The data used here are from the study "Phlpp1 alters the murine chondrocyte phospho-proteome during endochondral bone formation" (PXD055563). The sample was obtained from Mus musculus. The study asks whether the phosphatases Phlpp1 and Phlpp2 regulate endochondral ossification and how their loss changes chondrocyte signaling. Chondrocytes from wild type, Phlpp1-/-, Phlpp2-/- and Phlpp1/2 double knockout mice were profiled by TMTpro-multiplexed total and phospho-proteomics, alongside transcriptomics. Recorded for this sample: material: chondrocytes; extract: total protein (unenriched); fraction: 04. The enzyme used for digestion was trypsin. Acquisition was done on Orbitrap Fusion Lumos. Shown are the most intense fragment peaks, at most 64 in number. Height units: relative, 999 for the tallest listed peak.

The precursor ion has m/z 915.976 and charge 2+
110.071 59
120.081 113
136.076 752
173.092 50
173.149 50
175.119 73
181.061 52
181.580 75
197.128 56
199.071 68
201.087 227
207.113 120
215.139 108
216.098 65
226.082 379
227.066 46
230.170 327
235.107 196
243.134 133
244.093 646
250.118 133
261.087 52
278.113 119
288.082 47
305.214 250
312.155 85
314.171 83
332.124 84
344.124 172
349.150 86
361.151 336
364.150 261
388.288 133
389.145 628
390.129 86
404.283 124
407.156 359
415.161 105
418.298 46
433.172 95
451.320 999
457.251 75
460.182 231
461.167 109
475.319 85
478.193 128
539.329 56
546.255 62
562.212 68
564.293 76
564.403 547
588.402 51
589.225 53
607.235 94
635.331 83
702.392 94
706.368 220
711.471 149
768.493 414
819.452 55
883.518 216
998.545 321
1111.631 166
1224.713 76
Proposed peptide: ENYAELLDDGFLK(+304.21)
Reliability: confident, 99%
Formula: C77[13C]7H128N16[15N]2O27
Theoretical neutral mass: 1829.9372 Da
Explained intensity: 74%
Cleavages seen: 11 of 12
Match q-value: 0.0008
Organism: Mus musculus
Stretches of unproven order: E1-N2
Assignments:
451.320  y1
564.403  y2
711.471  y3
768.493  y4
883.518  y5
998.545  y6
1111.631  y7
1224.713  y8
244.093  b2
407.156  b3
478.193  b4
607.235  b5
226.082  b2-18
227.066  b2-17
389.145  b3-18
390.129  b3-17
460.182  b4-18
461.167  b4-17
589.225  b5-18
216.098  a2
173.092  int AE-28
201.087  int AE
207.113  int YA-28
215.139  int EL-28
235.107  int YA
243.134  int EL
250.118  int NY-28
278.113  int NY
288.082  int DDG
314.171  int AEL
349.150  int NYA
364.150  int YAE
120.081  imm F
136.076  imm Y
305.214  intact tag